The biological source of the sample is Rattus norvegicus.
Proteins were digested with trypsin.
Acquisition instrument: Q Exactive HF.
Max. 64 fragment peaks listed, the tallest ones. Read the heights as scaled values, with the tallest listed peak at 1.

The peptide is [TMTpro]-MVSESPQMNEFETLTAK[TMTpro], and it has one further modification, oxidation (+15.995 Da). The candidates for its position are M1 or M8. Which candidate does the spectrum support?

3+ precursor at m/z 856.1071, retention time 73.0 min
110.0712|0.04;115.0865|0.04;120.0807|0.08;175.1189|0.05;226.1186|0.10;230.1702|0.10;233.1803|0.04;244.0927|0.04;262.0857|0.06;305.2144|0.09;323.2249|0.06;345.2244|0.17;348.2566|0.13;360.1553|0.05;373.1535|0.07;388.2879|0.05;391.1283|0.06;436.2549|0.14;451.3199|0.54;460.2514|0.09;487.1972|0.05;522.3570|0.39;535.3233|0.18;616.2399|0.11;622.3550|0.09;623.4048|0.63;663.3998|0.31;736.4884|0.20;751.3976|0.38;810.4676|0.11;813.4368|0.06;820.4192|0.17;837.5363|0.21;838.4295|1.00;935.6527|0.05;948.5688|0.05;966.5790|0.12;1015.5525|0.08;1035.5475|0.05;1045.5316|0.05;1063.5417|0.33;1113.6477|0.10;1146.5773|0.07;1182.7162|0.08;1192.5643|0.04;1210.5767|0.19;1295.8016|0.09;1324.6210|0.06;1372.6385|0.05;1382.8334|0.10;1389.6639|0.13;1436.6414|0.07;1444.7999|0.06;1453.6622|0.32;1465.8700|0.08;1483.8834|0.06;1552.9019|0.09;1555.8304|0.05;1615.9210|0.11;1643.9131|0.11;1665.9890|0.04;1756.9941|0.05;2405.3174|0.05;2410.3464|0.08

The position is M8, as in [TMTpro]-MVSESPQM[Oxidation]NEFETLTAK[TMTpro]. Evidence: b4 at 751.3976, b5 at 838.4295 and b7 at 1063.5417. Fits M8. Does not fit M1.

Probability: 0.99
Fragment matches: y1 at 451.3199, y2 at 522.3570, y3 at 623.4048, y4 at 736.4884, y5 at 837.5363, y6 at 966.5790, y7 at 1113.6477, b1 at 436.2549, b2 at 535.3233, b3 at 622.3550, b4 at 751.3976, b5 at 838.4295, b7 at 1063.5417, b8 at 1210.5767, b9 at 1324.6210, b10 at 1453.6622, y6-H2O at 948.5688, b5-H2O at 820.4192, b7-H2O at 1045.5316, b8-CH4SO at 1146.5773, b8-H2O at 1192.5643, b10-CH4SO at 1389.6639, b10-NH3 at 1436.6414, a7 at 1035.5475, int PQ at 226.1186, int NE at 244.0927, int M[Oxidation]N at 262.0857, int PQM[Oxidation] at 373.1535, int M[Oxidation]NE at 391.1283, int PQM[Oxidation]N at 487.1972, int PQM[Oxidation]NE at 616.2399, Imm-F at 120.0807, whole tag at 305.2144